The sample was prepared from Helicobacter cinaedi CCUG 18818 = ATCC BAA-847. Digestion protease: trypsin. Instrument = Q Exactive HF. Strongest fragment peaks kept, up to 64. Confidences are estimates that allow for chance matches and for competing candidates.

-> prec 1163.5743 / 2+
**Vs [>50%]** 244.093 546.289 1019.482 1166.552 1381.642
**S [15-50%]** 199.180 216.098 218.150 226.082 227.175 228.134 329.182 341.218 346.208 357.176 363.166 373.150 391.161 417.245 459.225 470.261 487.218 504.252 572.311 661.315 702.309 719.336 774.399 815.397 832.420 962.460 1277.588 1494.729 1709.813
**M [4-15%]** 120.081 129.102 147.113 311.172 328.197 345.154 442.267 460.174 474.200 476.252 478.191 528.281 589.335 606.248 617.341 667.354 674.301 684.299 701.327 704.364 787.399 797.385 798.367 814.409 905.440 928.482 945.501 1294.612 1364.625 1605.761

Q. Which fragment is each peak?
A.
147.113  y1
218.150  y2
346.208  y3
417.245  y4
546.289  y5
661.315  y6
774.399  y7
905.440  y8
962.460  y9
1019.482  y10
1166.552  y11
1294.612  y12
1381.642  y13
1494.729  y14
1709.813  y16
227.175  b2
341.218  b3
470.261  b4
704.364  b6
832.420  b7
945.501  b8
129.102  y1-H2O
328.197  y3-H2O
329.182  y3-NH3
528.281  y5-H2O
1277.588  y12-NH3
1364.625  y13-NH3
1605.761  y15-NH3
814.409  b7-H2O
815.397  b7-NH3
928.482  b8-NH3
199.180  a2
442.267  a4
216.098  int. SQ
226.082  int. NE-H2O
228.134  int. LN
244.093  int. NE
345.154  int. FSQ-H2O
357.176  int. LNE
363.166  int. FSQ
373.150  int. NEF-H2O
391.161  int. NEF
476.252  int. FSQI
478.191  int. NEFS
120.081  F immonium

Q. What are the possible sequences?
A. ILNEFSQISQFGGMLDEAQAK - firm

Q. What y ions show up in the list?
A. y1, y2, y3, y4, y5, y6, y7, y8, y9, y10, y11, y12, y13, y14 and y16.

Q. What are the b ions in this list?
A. b2, b3, b4, b6, b7 and b8.

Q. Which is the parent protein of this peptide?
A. Peptidyl-prolyl cis-trans isomerase D (HCBAA847_1903, A0AAI8MKC3), residues 63 to 83; the same sequence is also encoded elsewhere (other genes: 1).